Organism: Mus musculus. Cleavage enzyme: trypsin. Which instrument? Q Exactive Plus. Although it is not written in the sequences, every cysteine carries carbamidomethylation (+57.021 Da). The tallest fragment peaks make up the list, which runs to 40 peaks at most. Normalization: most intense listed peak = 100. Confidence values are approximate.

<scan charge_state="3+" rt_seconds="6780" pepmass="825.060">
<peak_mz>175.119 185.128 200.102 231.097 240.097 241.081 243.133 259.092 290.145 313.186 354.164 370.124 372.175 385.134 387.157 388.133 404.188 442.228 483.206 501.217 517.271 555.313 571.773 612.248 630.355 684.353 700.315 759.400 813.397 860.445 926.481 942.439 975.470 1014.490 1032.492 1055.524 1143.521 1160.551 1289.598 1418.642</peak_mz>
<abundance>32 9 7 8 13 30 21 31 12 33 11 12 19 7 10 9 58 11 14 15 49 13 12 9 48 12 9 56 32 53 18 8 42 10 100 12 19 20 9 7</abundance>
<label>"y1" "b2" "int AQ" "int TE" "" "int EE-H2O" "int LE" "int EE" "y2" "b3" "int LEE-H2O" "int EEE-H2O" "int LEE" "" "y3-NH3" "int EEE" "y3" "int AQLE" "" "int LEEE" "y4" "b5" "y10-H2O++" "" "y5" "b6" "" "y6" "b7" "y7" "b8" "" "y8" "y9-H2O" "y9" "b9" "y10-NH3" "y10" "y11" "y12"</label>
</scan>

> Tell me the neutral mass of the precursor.
Applying (m/z − 1.00728) × 3 yields 2472.158 Da.

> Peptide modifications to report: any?
Yes, the peptide is modified: deamidation on N14.

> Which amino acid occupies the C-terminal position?
That is arginine (R).

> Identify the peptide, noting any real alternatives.
IAQLEEELEEEQGN(deam)TELINDR - 0.99

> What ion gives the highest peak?
The identity of the m/z 1032.492 peak is y9: the last 9 residues (GNTELINDR), charge 1+.

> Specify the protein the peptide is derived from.
Myosin-9 (Myh9, Q8VDD5), residues 1731 to 1751.